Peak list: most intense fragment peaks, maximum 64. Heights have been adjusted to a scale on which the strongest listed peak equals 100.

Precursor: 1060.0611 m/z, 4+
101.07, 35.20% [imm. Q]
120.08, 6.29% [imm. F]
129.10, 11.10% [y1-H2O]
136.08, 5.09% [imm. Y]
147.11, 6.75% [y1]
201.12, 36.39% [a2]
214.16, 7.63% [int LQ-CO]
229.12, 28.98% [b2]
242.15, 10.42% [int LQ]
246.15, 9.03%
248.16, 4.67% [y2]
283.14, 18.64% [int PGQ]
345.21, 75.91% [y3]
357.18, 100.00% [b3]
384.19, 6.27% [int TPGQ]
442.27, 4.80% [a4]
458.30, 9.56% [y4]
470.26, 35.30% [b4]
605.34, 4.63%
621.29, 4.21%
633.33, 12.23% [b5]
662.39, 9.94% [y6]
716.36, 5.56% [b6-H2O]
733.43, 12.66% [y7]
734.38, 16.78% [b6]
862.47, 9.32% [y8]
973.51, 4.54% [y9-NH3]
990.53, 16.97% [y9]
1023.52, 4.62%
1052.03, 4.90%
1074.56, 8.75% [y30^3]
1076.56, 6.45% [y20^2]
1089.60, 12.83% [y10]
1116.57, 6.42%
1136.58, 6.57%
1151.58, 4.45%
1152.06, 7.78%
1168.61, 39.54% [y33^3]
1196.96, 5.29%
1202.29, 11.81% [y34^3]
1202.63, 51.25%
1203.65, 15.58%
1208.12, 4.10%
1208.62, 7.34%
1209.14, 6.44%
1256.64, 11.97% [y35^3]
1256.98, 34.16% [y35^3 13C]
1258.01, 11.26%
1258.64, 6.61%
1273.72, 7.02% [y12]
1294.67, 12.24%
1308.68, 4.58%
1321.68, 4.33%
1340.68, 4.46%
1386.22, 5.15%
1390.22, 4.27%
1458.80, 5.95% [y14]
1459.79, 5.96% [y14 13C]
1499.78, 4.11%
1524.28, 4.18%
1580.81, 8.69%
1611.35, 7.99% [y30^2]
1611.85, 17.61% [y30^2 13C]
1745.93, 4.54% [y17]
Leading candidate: DLQIYTPGQPQGAVKNFIDFMKSAEGQALVQEAGFIPTK
Confidence: high
Mods: none
Molecular formula: C192H298N48O58S
Precursor mass error: +13.9 ppm
Share of listed intensity explained: 76%
Bonds covered: 19 of 38
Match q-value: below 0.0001
Protein's organism: Nitratidesulfovibrio vulgaris

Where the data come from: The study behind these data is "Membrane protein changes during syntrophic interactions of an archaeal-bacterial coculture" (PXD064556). The study's record names Nitratidesulfovibrio vulgaris str. Hildenborough and Methanococcus maripaludis S2. Sample conditions: material: whole cells; medium: CCMA medium, anaerobic, 37 °C; time: stationary phase. The digest was prepared with trypsin. Which instrument and fragmentation? Orbitrap Exploris 480 and HCD.